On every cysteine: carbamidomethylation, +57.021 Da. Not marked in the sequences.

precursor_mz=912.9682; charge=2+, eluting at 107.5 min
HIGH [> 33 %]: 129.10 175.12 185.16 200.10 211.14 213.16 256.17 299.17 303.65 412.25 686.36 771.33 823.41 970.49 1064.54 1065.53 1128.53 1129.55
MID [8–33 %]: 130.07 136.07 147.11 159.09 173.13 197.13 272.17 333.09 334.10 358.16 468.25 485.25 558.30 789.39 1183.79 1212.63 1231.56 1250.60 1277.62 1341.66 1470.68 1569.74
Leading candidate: GVVVEEELFHQQGTPR, 0.99
Molecular formula: C80H125N23O26; Monoisotopic mass: 1823.9166 Da; Share of listed intensity explained: 32%; Cleavages seen: 10 of 15; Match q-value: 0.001; Protein: Lamin-B1 (LMNB1, P20700); Taxon: Homo sapiens; Precursor neutral mass: 1823.922 Da; Order taken from the database: G1-V3, E7-L8, Q12-T14
Assigned peaks:
129.10  a2
175.12  y1
256.17  b3
272.17  y2
358.16  int. VEE
558.30  y5
686.36  y6
823.41  y7
970.49  y8
1212.63  y10
1250.60  b11-NH3
1341.66  y11
1470.68  y12

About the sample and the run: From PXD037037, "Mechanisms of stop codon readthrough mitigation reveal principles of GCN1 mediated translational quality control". Species in the dataset: Caenorhabditis elegans and Homo sapiens. Proteolytic enzyme: trypsin. Tandem mass spectra were obtained on Q Exactive HF by means of HCD fragmentation.